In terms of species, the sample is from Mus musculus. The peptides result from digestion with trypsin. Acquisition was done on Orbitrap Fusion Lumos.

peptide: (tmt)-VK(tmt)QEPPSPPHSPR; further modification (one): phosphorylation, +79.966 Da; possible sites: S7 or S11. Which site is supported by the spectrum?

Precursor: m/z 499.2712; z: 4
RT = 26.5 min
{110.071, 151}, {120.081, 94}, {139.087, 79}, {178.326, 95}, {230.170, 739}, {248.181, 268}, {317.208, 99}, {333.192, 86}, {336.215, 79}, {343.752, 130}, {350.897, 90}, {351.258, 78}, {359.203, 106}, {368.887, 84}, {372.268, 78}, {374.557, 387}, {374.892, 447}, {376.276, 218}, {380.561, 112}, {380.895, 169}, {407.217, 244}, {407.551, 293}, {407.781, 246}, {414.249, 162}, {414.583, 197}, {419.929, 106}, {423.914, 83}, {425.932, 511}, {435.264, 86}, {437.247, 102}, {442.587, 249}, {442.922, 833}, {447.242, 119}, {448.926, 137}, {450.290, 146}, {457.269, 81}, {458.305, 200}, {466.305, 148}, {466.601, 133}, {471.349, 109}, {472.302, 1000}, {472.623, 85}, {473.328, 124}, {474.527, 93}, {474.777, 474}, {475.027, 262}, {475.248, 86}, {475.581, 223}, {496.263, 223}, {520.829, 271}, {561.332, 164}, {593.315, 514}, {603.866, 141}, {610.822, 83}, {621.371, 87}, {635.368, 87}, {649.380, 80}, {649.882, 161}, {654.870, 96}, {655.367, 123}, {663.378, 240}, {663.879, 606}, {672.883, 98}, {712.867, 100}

Site: S7. Peptide: (tmt)-VK(tmt)QEPPS(ph)PPHSPR. Compatible with y3 at 359.203, y4 at 496.263 and y5 at 593.315: S7. Not compatible: S11.

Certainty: 99%
Marked peaks: imm H at 110.071, whole tag at 230.170, b2++ at 343.752, y3 at 359.203, b3++ at 407.781, b4++ at 472.302, precursor-H3PO4++++ at 474.777, precursor-H3PO4++++ M+1 at 475.027, y4 at 496.263, b5++ at 520.829, y5 at 593.315, b7-H3PO4++ at 603.866